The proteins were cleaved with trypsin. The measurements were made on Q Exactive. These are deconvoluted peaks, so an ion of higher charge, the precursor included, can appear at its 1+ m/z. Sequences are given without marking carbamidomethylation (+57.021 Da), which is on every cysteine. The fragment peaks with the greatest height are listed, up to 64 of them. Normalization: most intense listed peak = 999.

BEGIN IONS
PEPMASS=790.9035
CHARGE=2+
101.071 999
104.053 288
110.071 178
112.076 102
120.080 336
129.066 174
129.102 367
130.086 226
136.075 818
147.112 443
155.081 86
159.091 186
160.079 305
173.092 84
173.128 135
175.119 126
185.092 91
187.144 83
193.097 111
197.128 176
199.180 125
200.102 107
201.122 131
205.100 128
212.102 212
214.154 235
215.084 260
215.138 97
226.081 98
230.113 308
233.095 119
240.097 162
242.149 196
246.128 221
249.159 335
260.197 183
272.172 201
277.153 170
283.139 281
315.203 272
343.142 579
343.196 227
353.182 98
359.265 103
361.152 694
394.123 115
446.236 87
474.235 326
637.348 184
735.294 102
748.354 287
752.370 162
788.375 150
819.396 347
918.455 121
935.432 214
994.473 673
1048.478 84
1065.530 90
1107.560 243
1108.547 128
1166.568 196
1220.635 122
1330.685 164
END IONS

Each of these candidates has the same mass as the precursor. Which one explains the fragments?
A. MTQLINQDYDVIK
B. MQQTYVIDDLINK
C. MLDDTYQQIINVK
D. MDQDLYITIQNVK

A
Compare the matched b and y ions: 11 for A, 1 for B, 1 for C and 1 for D.

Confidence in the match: secure, 99%
Fragment assignments: 101.071: imm. Q; 104.053: imm. M; 129.102: y1-H2O; 130.086: y1-NH3; 136.075: imm. Y; 147.112: y1; 205.100: a2; 215.084: b2-H2O; 233.095: b2; 260.197: y2; 343.142: b3-H2O; 343.196: internal TQL; 359.265: y3; 361.152: b3; 394.123: internal DYD; 446.236: a4; 474.235: b4; 637.348: y5; 752.370: y6; 994.473: y8; 1107.560: y9; 1220.635: y10; 1330.685: y11-H2O